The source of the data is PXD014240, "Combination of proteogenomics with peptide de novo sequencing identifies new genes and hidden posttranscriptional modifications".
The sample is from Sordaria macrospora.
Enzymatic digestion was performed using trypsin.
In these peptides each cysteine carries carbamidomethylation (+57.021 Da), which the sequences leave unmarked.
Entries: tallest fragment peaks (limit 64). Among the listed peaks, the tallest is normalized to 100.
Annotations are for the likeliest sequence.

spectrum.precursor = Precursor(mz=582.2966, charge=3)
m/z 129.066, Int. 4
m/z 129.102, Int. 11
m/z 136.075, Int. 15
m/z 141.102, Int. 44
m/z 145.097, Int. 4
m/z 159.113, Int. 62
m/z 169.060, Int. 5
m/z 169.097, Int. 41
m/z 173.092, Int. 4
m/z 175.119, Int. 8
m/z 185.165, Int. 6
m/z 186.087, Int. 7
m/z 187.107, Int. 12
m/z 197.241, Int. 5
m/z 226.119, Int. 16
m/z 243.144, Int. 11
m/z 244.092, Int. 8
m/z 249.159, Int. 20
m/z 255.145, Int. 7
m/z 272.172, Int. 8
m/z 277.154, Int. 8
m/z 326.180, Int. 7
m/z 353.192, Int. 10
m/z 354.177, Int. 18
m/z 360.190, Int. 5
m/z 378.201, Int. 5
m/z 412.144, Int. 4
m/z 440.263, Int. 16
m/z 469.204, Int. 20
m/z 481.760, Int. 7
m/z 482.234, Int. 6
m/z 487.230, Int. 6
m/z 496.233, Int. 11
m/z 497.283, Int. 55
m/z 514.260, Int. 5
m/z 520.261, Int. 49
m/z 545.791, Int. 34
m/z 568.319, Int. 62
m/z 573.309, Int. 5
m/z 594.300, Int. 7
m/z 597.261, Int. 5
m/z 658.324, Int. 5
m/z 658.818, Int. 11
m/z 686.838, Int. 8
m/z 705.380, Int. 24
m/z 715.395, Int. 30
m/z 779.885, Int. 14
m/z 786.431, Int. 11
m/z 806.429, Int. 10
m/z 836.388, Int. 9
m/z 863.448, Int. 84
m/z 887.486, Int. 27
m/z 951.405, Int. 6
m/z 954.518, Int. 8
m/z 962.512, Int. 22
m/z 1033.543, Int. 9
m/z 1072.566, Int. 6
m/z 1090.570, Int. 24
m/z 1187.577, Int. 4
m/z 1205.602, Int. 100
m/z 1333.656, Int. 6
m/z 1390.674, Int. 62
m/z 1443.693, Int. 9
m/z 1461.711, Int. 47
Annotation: y1 175.119, y2 272.172, y4 440.263, y5 497.283, y6 568.319, y7 705.380, y7++ 353.192, y8 806.429, y9 863.448, y10 962.512, y10++ 481.760, y11 1033.543, y12 1090.570, y12++ 545.791, y13 1205.602, y14 1333.656, y15 1390.674, y16 1461.711, y17++ 779.885, y17+++ 520.261, b2 187.107, y2-NH3 255.145, y3-NH3 326.180, y12-H2O 1072.566, y13-H2O 1187.577, y13-H2O++ 594.300, y14-H2O++ 658.324, y14-NH3++ 658.818, y15-H2O++ 686.838, y16-H2O 1443.693, b2-H2O 169.097, a2 159.113, AG internal 129.066, GQ internal 186.087, PAG internal 226.119, QN(deam) internal 244.092, PAGQ internal 354.177, PAGQN(deam) internal 469.204
Call: SVPAGQN(deam)GAVGTHAGPAPR
Est. probability: 98%
Elemental formula: C73H117N25O25 | Calculated monoisotopic mass: 1743.8652 Da | Error: +1.6 ppm | Matched intensity: 76% | Cleavages seen: 16 of 18 | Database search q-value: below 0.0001 | From protein: Histone deacetylase interacting domain-containing protein (SMACR_05784, A0A8S8ZG17) | Species: Sordaria macrospora | Order not shown by the fragments: S1-V2, P16-A17